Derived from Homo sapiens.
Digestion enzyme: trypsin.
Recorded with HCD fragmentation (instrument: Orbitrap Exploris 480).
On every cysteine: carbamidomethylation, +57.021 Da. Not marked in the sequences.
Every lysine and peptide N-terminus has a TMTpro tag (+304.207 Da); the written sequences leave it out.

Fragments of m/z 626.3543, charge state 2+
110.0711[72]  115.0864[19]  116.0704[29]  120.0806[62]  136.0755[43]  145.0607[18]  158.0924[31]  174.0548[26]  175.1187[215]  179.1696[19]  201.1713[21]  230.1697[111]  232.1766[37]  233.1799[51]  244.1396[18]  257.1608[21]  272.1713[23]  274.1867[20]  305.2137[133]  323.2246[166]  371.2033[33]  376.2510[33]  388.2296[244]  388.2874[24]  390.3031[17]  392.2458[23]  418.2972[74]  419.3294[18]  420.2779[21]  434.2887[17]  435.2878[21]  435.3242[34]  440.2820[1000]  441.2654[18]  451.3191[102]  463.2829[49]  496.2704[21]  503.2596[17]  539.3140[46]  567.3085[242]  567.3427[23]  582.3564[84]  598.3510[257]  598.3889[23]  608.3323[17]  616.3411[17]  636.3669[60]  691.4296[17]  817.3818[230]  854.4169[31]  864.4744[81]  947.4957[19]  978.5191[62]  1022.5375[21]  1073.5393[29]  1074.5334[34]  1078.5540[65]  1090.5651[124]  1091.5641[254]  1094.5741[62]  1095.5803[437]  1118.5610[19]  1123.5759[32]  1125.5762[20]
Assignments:
- 158.0924: y1-NH3
- 175.1187: y1
- 257.1608: y2-NH3
- 274.1867: y2
- 305.2137: whole tag
- 371.2033: y3-NH3
- 388.2296: y3
- 390.3031: a1
- 418.2972: b1
- 503.2596: y4
- 616.3411: y5
- 636.3669: b2
- 817.3818: y6-NH3
- 864.4744: b4
- 978.5191: b5
Candidate: IW(+31.99)LDNVR 90%
Precursor mass error: -0.3 ppm; Residues whose order the peaks leave open: none